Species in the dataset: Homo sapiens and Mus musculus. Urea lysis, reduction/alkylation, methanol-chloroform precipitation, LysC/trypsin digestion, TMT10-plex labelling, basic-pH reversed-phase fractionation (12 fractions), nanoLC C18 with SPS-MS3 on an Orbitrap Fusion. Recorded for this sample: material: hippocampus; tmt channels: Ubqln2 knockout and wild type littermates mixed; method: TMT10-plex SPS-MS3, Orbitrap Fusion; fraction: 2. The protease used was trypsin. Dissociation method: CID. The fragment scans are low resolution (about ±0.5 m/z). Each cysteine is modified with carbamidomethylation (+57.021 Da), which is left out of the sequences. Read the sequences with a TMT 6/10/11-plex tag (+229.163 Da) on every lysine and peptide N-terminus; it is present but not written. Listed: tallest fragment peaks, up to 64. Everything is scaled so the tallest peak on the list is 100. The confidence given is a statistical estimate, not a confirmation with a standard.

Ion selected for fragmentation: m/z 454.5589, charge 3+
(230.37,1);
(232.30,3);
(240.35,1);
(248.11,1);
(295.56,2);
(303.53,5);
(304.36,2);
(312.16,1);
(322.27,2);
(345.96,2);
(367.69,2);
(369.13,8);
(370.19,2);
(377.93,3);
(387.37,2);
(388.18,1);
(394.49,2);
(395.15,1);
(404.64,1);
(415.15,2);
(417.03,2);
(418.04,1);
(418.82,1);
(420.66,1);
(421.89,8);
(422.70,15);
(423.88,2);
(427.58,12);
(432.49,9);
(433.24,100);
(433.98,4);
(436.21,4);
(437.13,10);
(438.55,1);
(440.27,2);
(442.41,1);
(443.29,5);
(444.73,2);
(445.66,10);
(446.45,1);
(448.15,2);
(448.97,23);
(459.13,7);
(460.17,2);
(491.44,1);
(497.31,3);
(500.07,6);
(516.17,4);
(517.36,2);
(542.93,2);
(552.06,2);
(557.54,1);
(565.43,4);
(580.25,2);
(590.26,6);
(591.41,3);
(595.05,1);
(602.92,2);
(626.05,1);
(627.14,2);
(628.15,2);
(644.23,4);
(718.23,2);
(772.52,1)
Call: TQMQQM[Oxidation]HGR (0.98)
Mods: oxidation on M6 | Calculated monoisotopic mass: 1360.6543 Da | Share of listed intensity explained: 11% | Bonds covered: 4 of 8 | Precursor neutral mass: 1360.655 Da | Stretches of unproven order: T1-Q2, Q5-M6, H7-R9
Annotated peaks: 369.13 -> y3 | 459.13 -> b2 | 590.26 -> b3 | 644.23 -> y5 | 591.41 -> b3 iso1 | 497.31 -> b6²⁺ | 370.19 -> y3 iso1 | 718.23 -> b4 | 460.17 -> b2 iso1